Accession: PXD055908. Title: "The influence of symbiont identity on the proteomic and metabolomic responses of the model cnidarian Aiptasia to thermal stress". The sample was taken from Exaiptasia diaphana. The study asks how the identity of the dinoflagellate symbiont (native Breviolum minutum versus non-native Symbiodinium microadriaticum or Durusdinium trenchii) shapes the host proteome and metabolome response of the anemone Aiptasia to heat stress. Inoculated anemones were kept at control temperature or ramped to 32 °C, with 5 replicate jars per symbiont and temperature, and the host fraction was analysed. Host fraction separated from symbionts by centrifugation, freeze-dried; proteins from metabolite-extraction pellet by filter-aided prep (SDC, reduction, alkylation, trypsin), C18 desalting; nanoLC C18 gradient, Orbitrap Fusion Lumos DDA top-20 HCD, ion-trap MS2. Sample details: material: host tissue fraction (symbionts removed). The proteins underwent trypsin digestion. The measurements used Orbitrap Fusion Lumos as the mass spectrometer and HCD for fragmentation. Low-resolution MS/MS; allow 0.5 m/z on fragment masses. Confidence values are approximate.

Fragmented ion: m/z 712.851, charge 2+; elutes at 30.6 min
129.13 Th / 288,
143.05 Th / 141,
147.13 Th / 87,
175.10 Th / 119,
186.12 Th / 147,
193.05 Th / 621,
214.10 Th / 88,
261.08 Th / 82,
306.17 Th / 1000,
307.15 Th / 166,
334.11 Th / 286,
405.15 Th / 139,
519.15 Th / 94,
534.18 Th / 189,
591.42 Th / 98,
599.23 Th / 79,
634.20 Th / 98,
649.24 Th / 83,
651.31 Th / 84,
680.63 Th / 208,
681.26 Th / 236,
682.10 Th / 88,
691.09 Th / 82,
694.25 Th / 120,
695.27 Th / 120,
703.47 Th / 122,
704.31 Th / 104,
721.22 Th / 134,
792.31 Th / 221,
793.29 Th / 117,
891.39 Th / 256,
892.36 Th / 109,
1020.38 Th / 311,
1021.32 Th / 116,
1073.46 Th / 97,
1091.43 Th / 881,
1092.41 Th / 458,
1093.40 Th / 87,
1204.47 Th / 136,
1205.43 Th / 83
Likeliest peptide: [Carbamidomethyl]-YLAEVASDDEKK
Chance of being right: 80%
Could also be: none found
Measured neutral mass: 1423.687 Da
Ion assignments:
- y1, 147.13
- a1, 193.05
- a2, 306.17
- b2, 334.11
- b3, 405.15
- y4, 519.15
- b4, 534.18
- y5, 634.20
- y6, 721.22
- y7, 792.31
- y7+i, 793.29
- y8, 891.39
- y8+i, 892.36
- y9, 1020.38
- y10-H2O, 1073.46
- y10, 1091.43
- y10+i, 1092.41
- y11, 1204.47
- y11+i, 1205.43